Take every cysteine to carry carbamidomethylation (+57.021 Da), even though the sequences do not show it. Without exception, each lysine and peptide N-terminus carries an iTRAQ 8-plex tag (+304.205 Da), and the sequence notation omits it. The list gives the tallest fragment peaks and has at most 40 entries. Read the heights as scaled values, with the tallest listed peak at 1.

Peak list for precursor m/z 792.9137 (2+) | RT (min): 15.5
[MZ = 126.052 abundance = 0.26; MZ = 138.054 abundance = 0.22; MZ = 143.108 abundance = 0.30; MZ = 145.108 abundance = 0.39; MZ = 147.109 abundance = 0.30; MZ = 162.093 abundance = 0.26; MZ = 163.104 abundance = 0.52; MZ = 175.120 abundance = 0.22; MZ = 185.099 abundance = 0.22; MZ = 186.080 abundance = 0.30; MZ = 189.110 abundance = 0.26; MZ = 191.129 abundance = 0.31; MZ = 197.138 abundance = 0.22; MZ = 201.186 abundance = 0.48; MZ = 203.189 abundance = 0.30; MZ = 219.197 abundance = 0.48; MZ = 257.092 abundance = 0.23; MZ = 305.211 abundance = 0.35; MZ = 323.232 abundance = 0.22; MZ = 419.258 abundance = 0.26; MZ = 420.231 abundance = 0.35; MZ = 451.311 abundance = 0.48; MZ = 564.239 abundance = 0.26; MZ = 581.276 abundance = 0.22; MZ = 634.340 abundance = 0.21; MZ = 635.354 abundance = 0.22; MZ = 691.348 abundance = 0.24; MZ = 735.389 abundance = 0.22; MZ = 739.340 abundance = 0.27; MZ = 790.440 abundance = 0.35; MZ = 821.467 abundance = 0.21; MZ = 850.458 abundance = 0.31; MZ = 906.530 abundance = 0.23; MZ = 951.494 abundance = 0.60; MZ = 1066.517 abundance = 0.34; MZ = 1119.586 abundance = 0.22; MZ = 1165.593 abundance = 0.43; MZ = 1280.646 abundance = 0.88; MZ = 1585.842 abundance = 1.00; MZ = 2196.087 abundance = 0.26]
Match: DVDTLGVNYER
Confidence: 99%
Other candidates: none in contention
Formula: C61[13C]7H109N18[15N]O24
Precursor mass error: +1.9 ppm
Share of listed intensity explained: 21%
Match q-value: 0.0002
Fragment ions:
y1: 175.12
y4-NH3: 564.24
y4: 581.28
b3: 634.34
b4: 735.39
y7: 850.46
y8: 951.49
y9: 1066.52
y10: 1165.59

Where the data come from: The sample under study is from Arachis hypogaea. Sample details: run type: fraction series; material: shell; extract: high-pH reversed-phase peptide fraction; itraq channels: mixed treatment conditions. Protease used: trypsin. MS used: TripleTOF 5600.